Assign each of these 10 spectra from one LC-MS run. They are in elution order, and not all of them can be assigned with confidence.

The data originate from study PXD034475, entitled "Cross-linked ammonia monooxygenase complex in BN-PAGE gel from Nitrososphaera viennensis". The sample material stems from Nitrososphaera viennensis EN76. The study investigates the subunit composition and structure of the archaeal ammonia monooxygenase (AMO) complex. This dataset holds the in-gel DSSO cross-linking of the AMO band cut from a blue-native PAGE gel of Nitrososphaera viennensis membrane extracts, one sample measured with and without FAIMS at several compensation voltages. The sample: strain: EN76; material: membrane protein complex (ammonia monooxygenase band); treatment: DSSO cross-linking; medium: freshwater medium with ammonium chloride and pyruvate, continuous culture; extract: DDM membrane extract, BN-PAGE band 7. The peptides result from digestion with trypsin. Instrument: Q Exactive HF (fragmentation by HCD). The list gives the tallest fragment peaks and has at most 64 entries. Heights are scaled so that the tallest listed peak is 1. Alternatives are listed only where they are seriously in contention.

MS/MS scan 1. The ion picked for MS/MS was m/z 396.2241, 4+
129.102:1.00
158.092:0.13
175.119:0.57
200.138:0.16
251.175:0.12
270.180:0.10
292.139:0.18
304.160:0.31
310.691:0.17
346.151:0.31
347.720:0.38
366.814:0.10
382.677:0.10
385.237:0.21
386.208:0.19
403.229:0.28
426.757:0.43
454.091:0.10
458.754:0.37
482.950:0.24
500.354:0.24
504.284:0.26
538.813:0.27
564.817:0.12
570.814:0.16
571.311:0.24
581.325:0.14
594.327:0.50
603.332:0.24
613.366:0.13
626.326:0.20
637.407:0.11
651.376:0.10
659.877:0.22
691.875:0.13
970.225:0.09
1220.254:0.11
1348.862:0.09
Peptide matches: {"AKLEE(-h2o)LM(ox)RPIVER": "65%", "something else": "35%"}
Peak identities: 175.119 = y1 | 426.757 = y7-CH4SO^2 | 458.754 = y7^2 | 304.160 = y2 | 403.229 = y3 | 538.813 = y9-CH4SO^2 | 504.284 = y12^3 | 659.877 = y11-CH4SO^2 | 385.237 = y6^2 | 626.326 = y10-H2O^2 | 570.814 = y9^2 | 200.138 = b2 | 581.325 = b10-H2O^2 | 158.092 = y1-NH3 | 691.875 = y11^2 | 613.366 = y5

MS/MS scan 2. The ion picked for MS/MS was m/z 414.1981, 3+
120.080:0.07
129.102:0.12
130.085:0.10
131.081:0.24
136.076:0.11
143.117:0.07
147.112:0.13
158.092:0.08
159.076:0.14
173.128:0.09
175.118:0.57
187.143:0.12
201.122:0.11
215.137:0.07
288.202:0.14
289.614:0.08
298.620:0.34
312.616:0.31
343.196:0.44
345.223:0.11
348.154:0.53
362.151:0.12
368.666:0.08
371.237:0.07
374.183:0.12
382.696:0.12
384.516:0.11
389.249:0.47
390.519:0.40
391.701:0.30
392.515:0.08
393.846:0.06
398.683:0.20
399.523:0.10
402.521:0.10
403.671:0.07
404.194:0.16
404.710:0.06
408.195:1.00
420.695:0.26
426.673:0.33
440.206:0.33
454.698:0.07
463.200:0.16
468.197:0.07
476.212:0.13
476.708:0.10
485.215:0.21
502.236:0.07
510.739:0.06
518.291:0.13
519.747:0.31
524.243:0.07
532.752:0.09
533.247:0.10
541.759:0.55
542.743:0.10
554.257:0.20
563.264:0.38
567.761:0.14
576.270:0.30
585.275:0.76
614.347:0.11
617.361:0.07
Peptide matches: {"ASLEGQVETLR with a calcium ion in place of two protons (+37.947 Da) (unlocalised)": "90%"}
Peak identities: 408.195 = prec-H2O^3 | 585.275 = y10^2 | 175.118 = y1 | 541.759 = y9^2 | 389.249 = y3 | 390.519 = y10^3 | 576.270 = y10-H2O^2 | 131.081 = a2 | 485.215 = y8^2 | 159.076 = b2 | 288.202 = y2 | 476.212 = y8-H2O^2 | 518.291 = y4 | 187.143 = int(TL-CO) | 201.122 = int(SL) | 533.247 = y9-NH3^2 | 476.708 = y8-NH3^2 | 173.128 = int(SL-CO) | 532.752 = y9-H2O^2 | 158.092 = y1-NH3 | 617.361 = y5 | 371.237 = y3-H2O | 215.137 = int(TL)

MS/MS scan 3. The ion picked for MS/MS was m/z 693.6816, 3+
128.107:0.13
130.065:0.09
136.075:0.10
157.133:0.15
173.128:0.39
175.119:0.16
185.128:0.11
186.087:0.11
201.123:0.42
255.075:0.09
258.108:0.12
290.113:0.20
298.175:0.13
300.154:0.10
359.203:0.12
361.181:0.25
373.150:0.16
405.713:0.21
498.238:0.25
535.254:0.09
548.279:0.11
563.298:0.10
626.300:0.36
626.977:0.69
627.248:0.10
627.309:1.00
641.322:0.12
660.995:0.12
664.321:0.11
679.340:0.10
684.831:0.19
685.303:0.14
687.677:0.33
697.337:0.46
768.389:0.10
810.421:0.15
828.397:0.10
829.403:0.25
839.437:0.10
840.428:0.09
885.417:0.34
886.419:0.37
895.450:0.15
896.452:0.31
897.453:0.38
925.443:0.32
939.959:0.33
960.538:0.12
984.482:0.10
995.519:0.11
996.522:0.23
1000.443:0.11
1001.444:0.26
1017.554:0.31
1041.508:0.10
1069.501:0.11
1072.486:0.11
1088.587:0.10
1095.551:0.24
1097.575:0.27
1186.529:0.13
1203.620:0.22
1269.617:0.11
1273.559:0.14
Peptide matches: not identified

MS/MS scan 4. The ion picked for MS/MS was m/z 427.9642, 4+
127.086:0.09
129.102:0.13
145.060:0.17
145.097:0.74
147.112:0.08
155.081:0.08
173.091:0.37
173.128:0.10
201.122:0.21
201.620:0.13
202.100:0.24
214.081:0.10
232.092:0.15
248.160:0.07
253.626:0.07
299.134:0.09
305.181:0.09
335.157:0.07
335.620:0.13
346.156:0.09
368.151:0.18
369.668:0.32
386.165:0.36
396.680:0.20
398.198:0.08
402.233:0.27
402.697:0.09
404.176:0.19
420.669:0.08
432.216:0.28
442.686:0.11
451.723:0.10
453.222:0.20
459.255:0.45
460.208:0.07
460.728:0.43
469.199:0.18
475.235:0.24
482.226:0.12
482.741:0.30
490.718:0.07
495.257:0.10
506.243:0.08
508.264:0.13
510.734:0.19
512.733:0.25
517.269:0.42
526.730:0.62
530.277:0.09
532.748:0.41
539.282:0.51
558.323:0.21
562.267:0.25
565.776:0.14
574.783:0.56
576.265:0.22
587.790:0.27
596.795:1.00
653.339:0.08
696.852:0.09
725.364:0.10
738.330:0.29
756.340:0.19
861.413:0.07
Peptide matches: no reliable match

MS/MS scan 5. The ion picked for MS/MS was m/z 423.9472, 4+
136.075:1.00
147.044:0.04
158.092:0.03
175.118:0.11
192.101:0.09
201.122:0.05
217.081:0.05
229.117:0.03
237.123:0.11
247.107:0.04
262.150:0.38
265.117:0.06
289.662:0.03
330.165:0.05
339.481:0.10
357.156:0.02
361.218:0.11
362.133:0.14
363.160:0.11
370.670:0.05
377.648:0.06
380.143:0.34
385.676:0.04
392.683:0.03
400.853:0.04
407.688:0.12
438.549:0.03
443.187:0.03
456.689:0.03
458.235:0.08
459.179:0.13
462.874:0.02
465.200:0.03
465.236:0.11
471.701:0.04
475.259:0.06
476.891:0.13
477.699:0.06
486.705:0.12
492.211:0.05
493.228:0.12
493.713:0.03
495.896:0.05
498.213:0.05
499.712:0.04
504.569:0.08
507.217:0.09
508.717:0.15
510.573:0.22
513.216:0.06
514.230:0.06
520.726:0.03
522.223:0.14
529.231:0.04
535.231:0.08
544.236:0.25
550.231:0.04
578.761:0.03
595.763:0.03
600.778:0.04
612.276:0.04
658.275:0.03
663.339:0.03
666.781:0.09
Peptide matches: {"YTDLIASDISTNVSR with a calcium ion in place of two protons (+37.947 Da); the site is not settled": "90%"}
Peak identities: 136.075 = imm. Y | 262.150 = y2 | 380.143 = b3 | 544.236 = y10^2 | 508.717 = y9^2 | 362.133 = b3-H2O | 493.228 = b4 | 361.218 = y3 | 175.118 = y1 | 237.123 = a2 | 465.236 = a4 | 458.235 = y4-NH3 | 535.231 = y10-H2O^2 | 265.117 = b2 | 475.259 = y4 | 201.122 = int(IS) | 330.165 = int(TDL) | 217.081 = int(TD) | 600.778 = y11^2 | 247.107 = b2-H2O | 499.712 = y9-H2O^2 | 456.689 = y8-NH3^2 | 663.339 = y6 | 158.092 = y1-NH3 | 465.200 = y8^2 | 229.117 = int(DL)

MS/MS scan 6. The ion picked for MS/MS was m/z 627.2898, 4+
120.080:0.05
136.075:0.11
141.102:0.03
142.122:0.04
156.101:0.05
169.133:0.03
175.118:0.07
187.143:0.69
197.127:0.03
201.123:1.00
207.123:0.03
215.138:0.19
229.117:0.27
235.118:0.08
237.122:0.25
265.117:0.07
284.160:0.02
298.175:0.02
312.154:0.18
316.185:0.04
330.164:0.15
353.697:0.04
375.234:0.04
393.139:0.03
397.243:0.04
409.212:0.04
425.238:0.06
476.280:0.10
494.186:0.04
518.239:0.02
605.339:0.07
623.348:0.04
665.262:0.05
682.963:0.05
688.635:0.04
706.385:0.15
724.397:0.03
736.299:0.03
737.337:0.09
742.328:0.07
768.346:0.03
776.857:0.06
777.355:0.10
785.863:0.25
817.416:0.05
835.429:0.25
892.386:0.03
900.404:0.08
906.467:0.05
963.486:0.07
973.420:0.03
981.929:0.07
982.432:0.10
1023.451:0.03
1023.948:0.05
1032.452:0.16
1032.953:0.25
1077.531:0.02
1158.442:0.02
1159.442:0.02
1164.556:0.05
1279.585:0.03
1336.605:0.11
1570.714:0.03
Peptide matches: {"DITITYNDPHGDSNGAET(-h2o)FTSIR": "80%", "something else": "20%"}
Peak identities: 201.123 = a2 | 187.143 = int(IT-CO) | 229.117 = b2 | 1032.953 = y19^2 13C | 237.122 = int(TY-CO) | 835.429 = y7 | 785.863 = y15^2 | 215.138 = int(IT) | 312.154 = b3-H2O | 1032.452 = y19^2 | 330.164 = b3 | 706.385 = y6 | 1336.605 = y13 | 136.075 = imm. Y | 476.280 = y4 | 777.355 = y15-NH3^2 | 982.432 = y18^2 13C | 737.337 = y14^2 | 235.118 = int(PH) | 900.404 = y17^2 | 963.486 = y9 | 175.118 = y1 | 981.929 = y18^2 | 605.339 = y5-H2O | 265.117 = int(TY) | 425.238 = b4-H2O | 776.857 = y15-H2O^2 | 1164.556 = y11 | 120.080 = imm. F | 906.467 = y8 | 817.416 = y7-H2O | 1023.948 = y19-NH3^2 | 409.212 = y7-H2O^2 | 375.234 = y3 | 494.186 = int(TYND) | 688.635 = y19^3 | 316.185 = int(TIT) | 623.348 = y5 | 353.697 = y6^2 | 393.139 = int(YND) | 197.127 = int(IT-H2O) | 973.420 = y18-NH3^2 | 1279.585 = y12 | 1570.714 = y15 | 1023.451 = y19-H2O^2 | 207.123 = int(PH-CO) | 1077.531 = y10 | 298.175 = int(TIT-H2O)

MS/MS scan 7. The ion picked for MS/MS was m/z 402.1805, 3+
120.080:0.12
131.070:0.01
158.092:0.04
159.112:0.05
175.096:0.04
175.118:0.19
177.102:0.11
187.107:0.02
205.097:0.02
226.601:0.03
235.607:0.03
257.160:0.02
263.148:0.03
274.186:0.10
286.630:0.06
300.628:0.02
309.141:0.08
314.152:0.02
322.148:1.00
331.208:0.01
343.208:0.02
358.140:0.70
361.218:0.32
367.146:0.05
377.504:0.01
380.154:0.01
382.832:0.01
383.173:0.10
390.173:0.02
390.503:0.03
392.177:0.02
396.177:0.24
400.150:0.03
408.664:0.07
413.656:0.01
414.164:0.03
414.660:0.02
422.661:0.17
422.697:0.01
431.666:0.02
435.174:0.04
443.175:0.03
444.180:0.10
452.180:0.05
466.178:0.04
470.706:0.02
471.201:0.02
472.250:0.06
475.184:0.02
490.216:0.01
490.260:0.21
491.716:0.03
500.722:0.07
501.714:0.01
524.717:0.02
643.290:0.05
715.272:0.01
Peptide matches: {"GFLPFDESVR and a calcium ion in place of two protons (+37.947 Da), position not fixed by the fragments": "90%"}
Peak identities: 361.218 = y3 | 396.177 = prec-H2O^3 | 490.260 = y4 | 175.118 = y1 | 120.080 = imm. F | 177.102 = a2 | 383.173 = y9^3 | 274.186 = y2 | 444.180 = y7^2 | 500.722 = y8^2 | 472.250 = y4-H2O | 158.092 = y1-NH3 | 435.174 = y7-H2O^2 | 491.716 = y8-H2O^2 | 257.160 = y2-NH3 | 205.097 = b2 | 343.208 = y3-H2O | 715.272 = b6

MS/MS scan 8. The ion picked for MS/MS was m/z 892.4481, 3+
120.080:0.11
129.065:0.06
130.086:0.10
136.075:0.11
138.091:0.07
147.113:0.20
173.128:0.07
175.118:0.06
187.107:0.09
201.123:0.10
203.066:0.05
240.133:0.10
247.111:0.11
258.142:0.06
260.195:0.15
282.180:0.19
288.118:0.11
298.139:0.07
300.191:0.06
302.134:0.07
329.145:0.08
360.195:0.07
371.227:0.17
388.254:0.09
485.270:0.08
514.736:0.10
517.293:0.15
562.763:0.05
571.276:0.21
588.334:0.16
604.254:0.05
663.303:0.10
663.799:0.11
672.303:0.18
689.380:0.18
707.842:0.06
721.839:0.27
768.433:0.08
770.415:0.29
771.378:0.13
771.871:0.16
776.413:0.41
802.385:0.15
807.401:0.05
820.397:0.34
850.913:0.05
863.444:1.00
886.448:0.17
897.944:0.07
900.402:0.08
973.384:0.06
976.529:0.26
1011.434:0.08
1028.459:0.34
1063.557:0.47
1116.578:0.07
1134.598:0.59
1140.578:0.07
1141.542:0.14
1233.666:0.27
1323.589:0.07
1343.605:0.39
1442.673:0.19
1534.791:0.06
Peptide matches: {"VSLANN(deam)GDQQLSDVVASISSTAEQIK": "95%"}
Peak identities: 863.444 = y8 | 1134.598 = y11 | 1063.557 = y10 | 776.413 = y7 | 1343.605 = b13 | 1028.459 = b10 | 1233.666 = y12 | 976.529 = y9 | 147.113 = y1 | 1442.673 = b14 | 282.180 = b3-H2O | 689.380 = y6 | 371.227 = b4 | 886.448 = prec-H2O^3 | 588.334 = y5 | 260.195 = y2 | 517.293 = y4 | 1141.542 = b11 | 240.133 = int(VAS-H2O) | 130.086 = y1-NH3 | 201.123 = int(SL) | 388.254 = y3 | 187.107 = b2 | 485.270 = b5 | 1011.434 = b10-NH3 | 329.145 = int(AEQ) | 900.402 = b9 | 173.128 = int(SL-CO) | 1116.578 = y11-H2O | 302.134 = int(SDV) | 1534.791 = y15 | 258.142 = int(VAS) | 300.191 = b3 | 203.066 = int(SD)

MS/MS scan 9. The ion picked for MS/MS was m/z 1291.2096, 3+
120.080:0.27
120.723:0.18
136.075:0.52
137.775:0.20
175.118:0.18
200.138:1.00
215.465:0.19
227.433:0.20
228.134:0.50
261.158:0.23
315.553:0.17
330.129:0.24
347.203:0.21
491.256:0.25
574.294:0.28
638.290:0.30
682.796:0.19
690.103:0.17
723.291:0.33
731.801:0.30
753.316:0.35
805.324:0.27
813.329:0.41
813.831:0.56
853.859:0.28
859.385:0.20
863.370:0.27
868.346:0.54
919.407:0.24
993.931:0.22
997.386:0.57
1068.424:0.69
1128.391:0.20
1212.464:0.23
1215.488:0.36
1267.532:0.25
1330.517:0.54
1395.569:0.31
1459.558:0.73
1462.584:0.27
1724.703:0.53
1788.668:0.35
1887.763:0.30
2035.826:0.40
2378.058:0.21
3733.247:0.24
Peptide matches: {"NIADSKN(deam)DNGTDSEYVIFVDDVEDFAEDDM(ox)GSATR": "55%", "NIADSKNDN(deam)GTDSEYVIFVDDVEDFAEDDM(ox)GSATR": "35%"}
The fragments leave the site open.
Peak identities for the first candidate: 200.138 = a2 | 1459.558 = y13 | 1068.424 = y10 | 997.386 = y9 | 813.831 = b15^2 13C | 868.346 = y8 | 1330.517 = y12 | 1724.703 = b16 | 136.075 = imm. Y | 228.134 = b2 | 813.329 = b15^2 | 1215.488 = y11 | 1788.668 = y16 | 753.316 = y7 | 723.291 = b14-NH3^2 | 1395.569 = y13-CH4SO | 1887.763 = y17 | 731.801 = b14^2 | 638.290 = y6 | 853.859 = b16-H2O^2 | 574.294 = y6-CH4SO | 1462.584 = b14 | 120.080 = imm. F | 491.256 = y5 | 330.129 = int(VDD) | 919.407 = b17^2 | 261.158 = int(IF) | 347.203 = y3 | 859.385 = b8 | 175.118 = y1

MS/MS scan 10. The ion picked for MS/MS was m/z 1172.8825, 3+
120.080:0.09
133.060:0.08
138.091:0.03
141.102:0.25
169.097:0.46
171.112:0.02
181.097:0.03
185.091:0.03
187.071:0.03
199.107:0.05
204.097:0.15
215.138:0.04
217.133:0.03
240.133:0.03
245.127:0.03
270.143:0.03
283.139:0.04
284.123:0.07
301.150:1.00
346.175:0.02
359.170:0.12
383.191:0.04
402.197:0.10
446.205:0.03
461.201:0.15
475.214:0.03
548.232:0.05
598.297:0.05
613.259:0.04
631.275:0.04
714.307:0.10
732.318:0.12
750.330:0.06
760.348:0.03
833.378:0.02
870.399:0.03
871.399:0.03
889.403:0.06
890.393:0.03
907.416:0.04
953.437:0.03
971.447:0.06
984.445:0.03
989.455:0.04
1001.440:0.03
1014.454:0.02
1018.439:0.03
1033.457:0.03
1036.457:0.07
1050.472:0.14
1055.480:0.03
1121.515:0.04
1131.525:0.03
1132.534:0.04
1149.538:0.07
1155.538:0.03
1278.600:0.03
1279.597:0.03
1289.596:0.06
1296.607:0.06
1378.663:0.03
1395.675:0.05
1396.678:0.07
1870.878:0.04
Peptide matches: {"EIGTSSGQFELFVTTANSPFNPAAPTFDSTTPAN": "90%"}
Peak identities: 301.150 = y3 | 169.097 = int(PA) | 141.102 = int(PA-CO) | 461.201 = int(PTFD) | 204.097 = y2 | 1050.472 = y10 | 359.170 = int(PFN) | 402.197 = y4 | 120.080 = imm. F | 133.060 = y1 | 284.123 = y3-NH3 | 1149.538 = b11 | 1396.678 = b13 13C | 1036.457 = b10 | 1289.596 = y13 | 1296.607 = b12 | 889.403 = b9-H2O | 598.297 = int(PFNPAA) | 1395.675 = b13 | 548.232 = int(PTFDS) | 199.107 = int(PT) | 1121.515 = y11 | 907.416 = b9 | 1132.534 = b11-H2O 13C | 215.138 = a2 | 383.191 = b4-H2O | 283.139 = y3-H2O | 1131.525 = b11-H2O | 1018.439 = b10-H2O | 240.133 = int(PAA) | 185.091 = int(SP) | 270.143 = int(APT) | 1279.597 = b12-H2O 13C | 187.071 = y2-NH3 | 1278.600 = b12-H2O | 446.205 = int(NSPF) | 760.348 = b8 | 217.133 = int(PF-CO) | 181.097 = int(PT-H2O) | 890.393 = b9-NH3 | 245.127 = int(PF) | 171.112 = int(IG) | 346.175 = int(PTF)